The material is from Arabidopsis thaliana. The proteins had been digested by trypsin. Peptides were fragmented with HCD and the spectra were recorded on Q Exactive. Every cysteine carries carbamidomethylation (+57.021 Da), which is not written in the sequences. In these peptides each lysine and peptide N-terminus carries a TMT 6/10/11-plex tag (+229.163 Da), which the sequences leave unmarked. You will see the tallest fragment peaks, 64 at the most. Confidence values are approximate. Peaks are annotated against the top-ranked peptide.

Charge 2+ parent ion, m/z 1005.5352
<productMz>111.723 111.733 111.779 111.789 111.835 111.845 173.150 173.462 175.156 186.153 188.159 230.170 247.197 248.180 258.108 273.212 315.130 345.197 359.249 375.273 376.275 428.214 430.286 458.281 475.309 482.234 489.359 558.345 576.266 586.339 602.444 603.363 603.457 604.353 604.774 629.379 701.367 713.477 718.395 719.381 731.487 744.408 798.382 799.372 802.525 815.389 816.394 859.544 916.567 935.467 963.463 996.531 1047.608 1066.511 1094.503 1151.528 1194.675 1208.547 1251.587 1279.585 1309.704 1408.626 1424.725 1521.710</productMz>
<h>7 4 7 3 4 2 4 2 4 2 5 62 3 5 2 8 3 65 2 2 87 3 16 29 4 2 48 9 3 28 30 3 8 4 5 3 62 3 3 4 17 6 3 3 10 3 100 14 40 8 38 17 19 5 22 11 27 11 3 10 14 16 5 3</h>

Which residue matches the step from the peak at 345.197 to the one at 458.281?
The gap amounts to 113.084; the matching residue is leucine or isoleucine (L/I) at residue mass 113.084.

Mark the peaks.
376.275,y1 +K
489.359,y2 +I
602.444,y3 +I
731.487,y4 +E
802.525,y5 +A
859.544,y6 +G
916.567,y7 +G
1047.608,y8 +M
1194.675,y9 +F
1309.704,y10 +D
1424.725,y11 +D
345.197,b1 +D
458.281,b2 +L
586.339,b3 +Q
701.367,b4 +D
816.394,b5 +D
963.463,b6 +F
1094.503,b7 +M
1151.528,b8 +G
1208.547,b9 +G
1279.585,b10 +A
1408.626,b11 +E
1521.710,b12 +I
359.249,y1-NH3
713.477,y4-H2O
798.382,b5-H2O
799.372,b5-NH3
430.286,a2
558.345,a3
935.467,a6
1066.511,a7
1251.587,a10
996.531,parent-H2O^2+
258.108,int(GAE)
315.130,int(GGAE)
230.170,intact tag

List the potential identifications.
  DLQDDFMGGAEIIK [0.99]